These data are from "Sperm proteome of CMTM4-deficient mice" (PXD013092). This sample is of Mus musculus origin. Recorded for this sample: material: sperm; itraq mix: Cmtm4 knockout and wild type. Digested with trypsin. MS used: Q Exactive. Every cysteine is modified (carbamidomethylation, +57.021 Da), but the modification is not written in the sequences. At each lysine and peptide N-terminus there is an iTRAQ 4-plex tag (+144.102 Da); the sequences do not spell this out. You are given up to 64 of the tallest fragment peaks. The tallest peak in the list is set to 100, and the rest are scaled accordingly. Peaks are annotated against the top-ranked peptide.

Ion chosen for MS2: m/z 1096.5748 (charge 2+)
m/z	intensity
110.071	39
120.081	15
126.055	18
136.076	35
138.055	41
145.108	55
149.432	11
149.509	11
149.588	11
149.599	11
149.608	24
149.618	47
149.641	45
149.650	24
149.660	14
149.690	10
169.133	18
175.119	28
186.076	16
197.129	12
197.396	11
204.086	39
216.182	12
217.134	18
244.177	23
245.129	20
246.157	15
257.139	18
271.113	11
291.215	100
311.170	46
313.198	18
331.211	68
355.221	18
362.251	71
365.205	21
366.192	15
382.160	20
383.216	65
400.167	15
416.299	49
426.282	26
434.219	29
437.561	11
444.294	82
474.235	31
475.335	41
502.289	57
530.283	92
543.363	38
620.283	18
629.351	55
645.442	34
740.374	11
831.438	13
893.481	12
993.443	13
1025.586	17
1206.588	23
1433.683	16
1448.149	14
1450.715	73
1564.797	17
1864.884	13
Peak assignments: imm H 110.071, imm F 120.081, imm Y 136.076, whole tag 145.108, y1 175.119, b1 246.157, internal PVN 311.170, a2 355.221, b2-H2O 365.205, b2 383.216, y3 434.219, internal PVNY 474.235, a3 502.289, b3 530.283, y5 620.283, b4 629.351, y8-NH3 993.443, y10 1206.588, y12-NH3 1433.683, y12 1450.715
Top hit: THFVLPFPVNYIGECVR
Match probability: 99%
PTMs: only the fixed ones | Chemical formula: C100[13C]3H154N25[15N]O25S | Theoretical neutral mass: 2191.1370 Da | Error: -0.9 ppm | Backbone bonds with an ion: 9 of 16 | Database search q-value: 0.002 | Organism: Mus musculus | Residues whose order the peaks leave open: P6-F7, P8-I12, G13-E14, C15-V16